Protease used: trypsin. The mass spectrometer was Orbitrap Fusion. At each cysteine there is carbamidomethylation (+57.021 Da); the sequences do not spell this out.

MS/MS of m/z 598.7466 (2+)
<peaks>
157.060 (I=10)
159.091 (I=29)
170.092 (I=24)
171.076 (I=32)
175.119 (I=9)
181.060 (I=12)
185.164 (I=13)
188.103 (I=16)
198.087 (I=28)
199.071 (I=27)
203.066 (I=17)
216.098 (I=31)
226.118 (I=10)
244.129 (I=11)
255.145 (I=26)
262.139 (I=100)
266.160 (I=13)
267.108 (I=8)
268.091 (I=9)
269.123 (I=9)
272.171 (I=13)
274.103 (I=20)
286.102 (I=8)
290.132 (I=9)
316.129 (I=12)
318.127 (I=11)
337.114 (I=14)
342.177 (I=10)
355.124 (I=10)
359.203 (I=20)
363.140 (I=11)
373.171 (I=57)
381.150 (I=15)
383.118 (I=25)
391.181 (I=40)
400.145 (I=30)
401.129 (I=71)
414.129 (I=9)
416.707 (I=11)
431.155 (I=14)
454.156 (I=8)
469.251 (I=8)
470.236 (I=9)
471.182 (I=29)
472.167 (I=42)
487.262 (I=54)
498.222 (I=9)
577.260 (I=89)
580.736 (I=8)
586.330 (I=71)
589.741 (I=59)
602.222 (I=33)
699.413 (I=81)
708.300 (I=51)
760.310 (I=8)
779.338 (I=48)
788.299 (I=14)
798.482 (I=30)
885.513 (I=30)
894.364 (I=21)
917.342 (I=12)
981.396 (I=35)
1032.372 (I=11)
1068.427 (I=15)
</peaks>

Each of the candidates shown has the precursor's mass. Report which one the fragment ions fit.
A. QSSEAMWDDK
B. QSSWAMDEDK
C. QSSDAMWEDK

It is C, QSSDAMWEDK. Ion types: b and y; matched: 5 for A, 7 for B and 9 for C.

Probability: 0.99
Peak annotations: 262.139: y2, 577.260: y4, 401.129: b4-NH3, 589.741: p-H2O++, 373.171: y3-H2O, 708.300: y5, 779.338: y6, 472.167: b5-NH3, 391.181: y3, 981.396: y8, 602.222: b6-H2O, 216.098: b2, 400.145: b4-H2O, 159.091: immonium W, 471.182: b5-H2O, 198.087: b2-H2O, 199.071: b2-NH3, 894.364: y7, 274.103: internal SDA, 203.066: internal SD, 188.103: a2, 1068.427: y9, 788.299: b7-H2O, 431.155: internal WED, 917.342: b8-H2O, 316.129: internal WE, 1032.372: b9-H2O, 318.127: internal MW, 244.129: y2-H2O, 290.132: internal MW-CO, 286.102: b3-NH3